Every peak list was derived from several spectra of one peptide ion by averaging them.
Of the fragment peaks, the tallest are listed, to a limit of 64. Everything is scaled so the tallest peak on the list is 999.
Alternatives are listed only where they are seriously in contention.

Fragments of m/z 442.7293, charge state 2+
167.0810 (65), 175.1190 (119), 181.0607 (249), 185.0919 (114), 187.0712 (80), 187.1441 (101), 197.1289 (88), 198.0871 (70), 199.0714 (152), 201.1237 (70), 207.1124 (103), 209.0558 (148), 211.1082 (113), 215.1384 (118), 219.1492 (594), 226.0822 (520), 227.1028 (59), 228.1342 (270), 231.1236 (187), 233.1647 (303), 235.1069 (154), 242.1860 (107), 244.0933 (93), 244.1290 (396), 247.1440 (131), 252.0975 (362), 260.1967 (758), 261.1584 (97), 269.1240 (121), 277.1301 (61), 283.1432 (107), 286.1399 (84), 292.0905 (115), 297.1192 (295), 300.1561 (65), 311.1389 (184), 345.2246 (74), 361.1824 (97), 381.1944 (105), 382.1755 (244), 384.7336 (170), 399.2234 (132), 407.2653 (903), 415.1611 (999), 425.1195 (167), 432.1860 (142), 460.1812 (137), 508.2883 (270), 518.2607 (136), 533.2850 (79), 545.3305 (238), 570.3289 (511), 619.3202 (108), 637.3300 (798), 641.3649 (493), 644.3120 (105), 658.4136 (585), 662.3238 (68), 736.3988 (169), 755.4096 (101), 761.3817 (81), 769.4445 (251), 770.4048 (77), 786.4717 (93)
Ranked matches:
1) ENAYFIK, 0.99
PTMs: none | Molecular formula: C42H61N9O12 | Matched intensity: 30% | Protein: Tryptophanase (tnaA, P0A853)
Peak identities: 407.2653: y3+, 260.1967: y2+, 226.0822: b2-H2O+, 570.3289: y4+, 641.3649: y5+, 297.1192: b3-H2O+, 382.1755: int AYF, 460.1812: b4-H2O+, 242.1860: y2-H2O+, 755.4096: y6+, 244.0933: b2+

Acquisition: Species: Escherichia coli. Acquired with HCD fragmentation.